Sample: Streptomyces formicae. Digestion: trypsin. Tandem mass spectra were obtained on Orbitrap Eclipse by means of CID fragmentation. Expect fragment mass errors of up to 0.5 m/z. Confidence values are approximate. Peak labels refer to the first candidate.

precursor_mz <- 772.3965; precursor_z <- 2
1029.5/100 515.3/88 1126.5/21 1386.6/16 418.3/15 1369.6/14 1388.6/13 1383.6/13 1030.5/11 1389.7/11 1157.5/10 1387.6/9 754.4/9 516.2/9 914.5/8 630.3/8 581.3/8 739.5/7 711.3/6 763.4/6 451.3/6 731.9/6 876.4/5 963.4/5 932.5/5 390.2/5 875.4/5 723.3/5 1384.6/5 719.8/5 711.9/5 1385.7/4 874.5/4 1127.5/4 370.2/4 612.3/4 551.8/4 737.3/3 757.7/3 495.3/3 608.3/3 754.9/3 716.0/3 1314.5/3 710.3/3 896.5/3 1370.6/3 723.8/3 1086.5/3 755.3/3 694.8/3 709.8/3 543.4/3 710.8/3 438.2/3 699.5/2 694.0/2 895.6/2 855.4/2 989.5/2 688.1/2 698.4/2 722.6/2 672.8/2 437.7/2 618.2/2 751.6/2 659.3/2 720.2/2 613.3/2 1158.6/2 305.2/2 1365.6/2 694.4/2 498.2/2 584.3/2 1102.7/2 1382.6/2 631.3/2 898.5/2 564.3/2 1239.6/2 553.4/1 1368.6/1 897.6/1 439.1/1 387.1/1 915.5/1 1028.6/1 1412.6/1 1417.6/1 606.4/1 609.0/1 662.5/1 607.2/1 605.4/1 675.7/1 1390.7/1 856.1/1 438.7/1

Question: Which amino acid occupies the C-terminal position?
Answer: Residue: arginine (R).

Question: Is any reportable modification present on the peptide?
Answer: Yes; a TMTpro tag on the N-terminus.

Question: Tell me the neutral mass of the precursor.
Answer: Neutral mass = 2 × (m/z − 1.00728) = 1542.778 Da.

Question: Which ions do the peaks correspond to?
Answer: y5 515.3, y6 630.3, y8 963.4, y9 1126.5, b1 418.3, b2 581.3, b4 914.5, b5 1029.5, b6 1086.5, b7 1157.5, b9 1369.6, y3-17 370.2, y6-18 612.3, b4-18 896.5, a1 390.2, a3 739.5, parent-18^2 763.4, y5 M+1 516.2, y6 M+1 631.3, b4-18 M+1 897.6, b4 M+1 915.5, b5 M+1 1030.5, y9 M+1 1127.5, b7 M+1 1158.6, b9 M+1 1370.6

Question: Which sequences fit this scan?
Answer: (tmtpro)-IYWFDGAPDR, 99%

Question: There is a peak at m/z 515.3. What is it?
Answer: Peak m/z 515.3 -> y5: the last 5 residues (GAPDR), charge 1+.

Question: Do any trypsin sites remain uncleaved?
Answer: The peptide contains none.

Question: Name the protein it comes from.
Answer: NYN domain-containing protein (J4032_26475, A0ABY3WPH6), residues 59 to 68 (shared; other genes: 1).